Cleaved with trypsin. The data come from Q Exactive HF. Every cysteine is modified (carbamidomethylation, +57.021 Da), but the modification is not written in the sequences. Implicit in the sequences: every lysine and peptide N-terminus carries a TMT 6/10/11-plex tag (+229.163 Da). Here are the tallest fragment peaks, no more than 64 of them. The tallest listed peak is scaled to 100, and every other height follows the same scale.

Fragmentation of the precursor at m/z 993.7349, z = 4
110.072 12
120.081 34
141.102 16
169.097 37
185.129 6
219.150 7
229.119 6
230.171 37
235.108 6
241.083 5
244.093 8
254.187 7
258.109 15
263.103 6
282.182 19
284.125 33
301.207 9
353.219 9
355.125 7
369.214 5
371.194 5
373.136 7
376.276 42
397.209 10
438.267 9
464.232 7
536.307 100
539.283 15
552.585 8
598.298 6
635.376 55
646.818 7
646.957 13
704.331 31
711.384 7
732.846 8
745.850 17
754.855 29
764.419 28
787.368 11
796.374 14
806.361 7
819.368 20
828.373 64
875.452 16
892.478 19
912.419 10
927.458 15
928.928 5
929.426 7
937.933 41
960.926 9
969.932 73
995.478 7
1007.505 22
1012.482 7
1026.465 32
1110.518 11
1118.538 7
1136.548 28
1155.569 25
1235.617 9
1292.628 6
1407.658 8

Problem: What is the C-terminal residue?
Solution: Residue: lysine (K).

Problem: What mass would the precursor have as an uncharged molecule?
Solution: In daltons, 3970.910, from (m/z − 1.00728) × 4.

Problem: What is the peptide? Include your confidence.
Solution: AHCLSEVEHDTM(+15.99)PADLPAIAADFVEDQEVCK
Est. probability: 99%

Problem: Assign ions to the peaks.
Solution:
110.072 imm(H)
120.081 imm(F)
141.102 int(PA-CO)
169.097 int(PA)
185.129 int(AI)
229.119 int(EV)
230.171 cleaved tag
235.108 int(DF-CO)
244.093 int(DQ)
258.109 int(QE)
263.103 int(DF)
282.182 int(LPA)
284.125 int(PAD)
301.207 b1
353.219 int(PAIA)
355.125 int(EDQ-H2O)
371.194 int(IAAD)
373.136 int(EDQ)
376.276 y1
397.209 int(PADL)
438.267 b2
464.232 b6^2
536.307 y2
539.283 int(PAIAAD)
552.585 b12^3
598.298 b3
635.376 y3
646.818 b9^2
646.957 b15^3
704.331 b10^2
711.384 b4
745.850 b11-H2O^2
754.855 b11^2
764.419 y4
819.368 b12-H2O^2
828.373 b12^2
875.452 y5-NH3
892.478 y5
912.419 b14^2
927.458 b6
960.926 b15-H2O^2
969.932 b15^2
1007.505 y6
1026.465 b16^2
1110.518 b18^2
1118.538 y7-H2O
1136.548 y7
1155.569 b8
1235.617 y8
1292.628 b9
1407.658 b10

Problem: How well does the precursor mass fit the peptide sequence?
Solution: We calculate m/z 993.7271, so the error is +7.9 ppm.